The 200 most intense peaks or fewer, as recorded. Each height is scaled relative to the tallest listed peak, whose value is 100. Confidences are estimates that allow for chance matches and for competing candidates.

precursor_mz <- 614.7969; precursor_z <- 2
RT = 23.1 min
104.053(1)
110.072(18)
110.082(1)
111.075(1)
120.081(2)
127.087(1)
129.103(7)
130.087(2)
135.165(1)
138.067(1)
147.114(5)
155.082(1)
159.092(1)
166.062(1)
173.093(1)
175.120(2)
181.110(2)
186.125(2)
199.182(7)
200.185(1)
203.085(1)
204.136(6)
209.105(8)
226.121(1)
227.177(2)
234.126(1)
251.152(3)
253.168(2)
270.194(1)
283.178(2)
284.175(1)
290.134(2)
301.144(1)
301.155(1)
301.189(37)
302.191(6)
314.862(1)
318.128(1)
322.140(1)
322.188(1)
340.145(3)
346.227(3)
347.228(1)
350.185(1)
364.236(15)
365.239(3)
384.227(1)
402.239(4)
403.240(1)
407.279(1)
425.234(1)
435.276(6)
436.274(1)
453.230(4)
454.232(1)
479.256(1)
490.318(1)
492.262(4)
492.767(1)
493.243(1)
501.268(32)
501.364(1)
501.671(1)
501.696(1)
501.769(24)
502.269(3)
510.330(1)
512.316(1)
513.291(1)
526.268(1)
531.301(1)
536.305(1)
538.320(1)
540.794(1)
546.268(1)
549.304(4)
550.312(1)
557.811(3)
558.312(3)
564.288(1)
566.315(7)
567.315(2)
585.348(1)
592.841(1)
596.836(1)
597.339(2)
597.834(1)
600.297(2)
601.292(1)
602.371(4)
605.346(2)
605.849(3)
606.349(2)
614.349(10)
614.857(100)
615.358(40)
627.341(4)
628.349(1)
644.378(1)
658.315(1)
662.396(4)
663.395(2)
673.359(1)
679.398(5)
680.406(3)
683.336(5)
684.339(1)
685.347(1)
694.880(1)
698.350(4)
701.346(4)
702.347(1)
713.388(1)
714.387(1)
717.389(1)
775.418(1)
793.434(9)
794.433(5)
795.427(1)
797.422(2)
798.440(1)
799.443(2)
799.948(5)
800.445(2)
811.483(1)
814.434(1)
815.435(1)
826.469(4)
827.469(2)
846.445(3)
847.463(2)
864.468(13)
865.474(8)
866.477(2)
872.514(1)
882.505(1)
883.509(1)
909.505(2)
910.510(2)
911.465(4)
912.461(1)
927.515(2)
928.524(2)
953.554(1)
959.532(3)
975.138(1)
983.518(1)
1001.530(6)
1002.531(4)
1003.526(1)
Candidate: MWNVATTYSR (prob. 90%)
PTMs: none; Formula: C54H81N15O16S; Monoisotopic mass: 1227.5706 Da; Intensity explained: 3%; Organism: Acididesulfobacillus acetoxydans; Measured neutral mass: 1227.579 Da; Stretches of unproven order: M1-W2, A5-T6, T7-S9
Fragment ions:
- y1, 175.12
- y4, 526.27
- y6, 698.35
- y7, 797.42
- y8, 911.47
- b2, 318.13
- a2, 290.13
- imm(M), 104.05
- imm(W), 159.09
- y8 M+1, 912.46
Further peaks fit a co-eluting peptide: LLHAMIFTPGK (2+, m/z 614.35): y1 147.11, y2 204.14, b2 227.18, y3 301.19, b3 364.24, y4 402.24, b4 435.28, y5 549.30, b5 566.32, y6 662.40, b6 679.40, y7 793.43, b7 826.47, y8 864.47, b8 927.52, y9 1001.53

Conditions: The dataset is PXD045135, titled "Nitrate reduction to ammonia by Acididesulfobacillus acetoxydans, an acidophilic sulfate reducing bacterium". Sample from Acididesulfobacillus acetoxydans. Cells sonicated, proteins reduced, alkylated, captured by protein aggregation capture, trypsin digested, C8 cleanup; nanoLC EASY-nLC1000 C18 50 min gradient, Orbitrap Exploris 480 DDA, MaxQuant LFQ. Sample conditions: strain: DSM 29876; material: cells; medium: anoxic basal medium with glycerol and yeast extract; time: mid-exponential phase; treatment: nitrate as electron acceptor (20 mM nitrate). Cleavage enzyme: trypsin. The instrument in this experiment was Orbitrap Exploris 480; ions were fragmented by HCD.